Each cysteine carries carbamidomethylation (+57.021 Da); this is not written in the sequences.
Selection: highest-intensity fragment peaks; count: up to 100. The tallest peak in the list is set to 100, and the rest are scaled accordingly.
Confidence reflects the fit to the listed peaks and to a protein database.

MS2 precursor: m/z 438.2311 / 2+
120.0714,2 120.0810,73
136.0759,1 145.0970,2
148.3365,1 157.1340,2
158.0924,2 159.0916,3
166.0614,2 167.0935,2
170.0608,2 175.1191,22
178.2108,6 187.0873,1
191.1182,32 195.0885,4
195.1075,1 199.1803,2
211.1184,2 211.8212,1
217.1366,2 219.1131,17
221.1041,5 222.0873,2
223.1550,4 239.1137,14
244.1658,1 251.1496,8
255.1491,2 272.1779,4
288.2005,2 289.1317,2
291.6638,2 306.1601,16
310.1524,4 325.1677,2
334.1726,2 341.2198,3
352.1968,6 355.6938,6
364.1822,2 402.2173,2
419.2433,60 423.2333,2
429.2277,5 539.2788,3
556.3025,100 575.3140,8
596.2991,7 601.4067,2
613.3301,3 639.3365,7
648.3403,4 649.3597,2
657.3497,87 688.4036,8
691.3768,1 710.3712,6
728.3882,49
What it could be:
1) FATHLMR, near certain
Modifications: none | Formula: C39H62N12O9S | Matched intensity: 86% | Cleavages seen: 6 of 6 | Precursor neutral mass: 874.448 Da | Residues the ladder does not order: none
Annotation:
| m/z | ion |
|---|---|
| 120.0810 | imm(F) |
| 158.0924 | y1-NH3+ |
| 175.1191 | y1+ |
| 191.1182 | a2+ |
| 211.1184 | internal-TH-CO |
| 219.1131 | b2+ |
| 221.1041 | internal-TH-H2O |
| 223.1550 | internal-HL-CO |
| 239.1137 | internal-TH |
| 251.1496 | internal-HL |
| 289.1317 | y2-NH3+ |
| 306.1601 | y2+ |
| 310.1524 | internal-ATH |
| 352.1968 | internal-THL |
| 355.6938 | y6-H2O++ |
| 402.2173 | y3-NH3+ |
| 419.2433 | y3+ |
| 423.2333 | internal-ATHL |
| 429.2277 | precursor-H2O++ |
| 539.2788 | y4-NH3+ |
| 556.3025 | y4+ |
| 639.3365 | y5-H2O+ |
| 657.3497 | y5+ |
| 710.3712 | y6-H2O+ |
| 728.3882 | y6+ |

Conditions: Species listed for the study: Spodoptera frugiperda and Trichoplusia ni. Conditions of this sample: strain: High Five; material: cells; extract: tryptic peptides, high pH reversed-phase prefractionated; method: MaxQuant Andromeda peak list, HCD FTMS. The peptides come from proteins digested with trypsin. The peak lists were processed by MaxQuant, which moves fragments of known charge to their 1+ m/z.